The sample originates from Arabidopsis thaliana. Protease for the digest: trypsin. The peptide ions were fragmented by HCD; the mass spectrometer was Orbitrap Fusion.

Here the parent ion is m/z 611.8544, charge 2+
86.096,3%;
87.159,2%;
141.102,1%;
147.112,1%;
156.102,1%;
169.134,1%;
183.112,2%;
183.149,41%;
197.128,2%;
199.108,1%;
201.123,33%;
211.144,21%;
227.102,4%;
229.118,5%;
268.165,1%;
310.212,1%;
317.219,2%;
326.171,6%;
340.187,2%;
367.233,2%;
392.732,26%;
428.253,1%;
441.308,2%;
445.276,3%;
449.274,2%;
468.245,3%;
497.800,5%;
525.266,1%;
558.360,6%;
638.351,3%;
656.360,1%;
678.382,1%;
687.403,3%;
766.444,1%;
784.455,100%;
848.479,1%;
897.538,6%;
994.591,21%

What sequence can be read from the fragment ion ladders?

The precursor appears at m/z 611.8544 with charge 2+; its neutral mass is 1221.694 Da.

y series from the C-terminal end, starting value H2O + H+ (19.018):
y1 147.112: +128.094 = K
y3 317.219: +170.107 = possibly A + V, or G + L/I
y4 445.276: +128.057 = Q
y5 558.360: +113.084 = L/I
y6 687.403: +129.043 = E
y7 784.455: +97.052 = P
y8 897.538: +113.083 = L/I
y9 994.591: +97.053 = P
Subtract the last y ion from the whole peptide (MH+): 228.11 = possibly D + L/I, or E + V, or M + P

b ladder, starting at 1.007 for a proton, read from the N-terminus:
b2 229.118: +228.111 = possibly D + L/I, or E + V, or M + P
b3 326.171: +97.053 = P

Sequence with mass gaps: {228.111}PLPELQ{170.107}K. Leu and Ile weigh the same, so both are written L.

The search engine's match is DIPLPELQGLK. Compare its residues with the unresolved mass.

Gap 228.111 -> DI (228.111)
Gap 170.107 -> GL (170.106)
Whole peptide: calculated 1221.697 Da, measured 1221.694.

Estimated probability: 0.99
Peaks accounted for:
86.096	L/I immonium
147.112	y1+
183.149	internal IP-CO
199.108	internal PE-CO
201.123	a2+
211.144	internal IP
227.102	internal PE
229.118	b2+
317.219	y3+
326.171	b3+
340.187	internal LPE
392.732	y7++
428.253	y4-NH3+
445.276	y4+
449.274	y8++
468.245	internal PELQ
497.800	y9++
525.266	internal PELQG
558.360	y5+
638.351	internal PELQGL
678.382	internal PLPELQ
687.403	y6+
766.444	y7-H2O+
784.455	y7+
897.538	y8+
994.591	y9+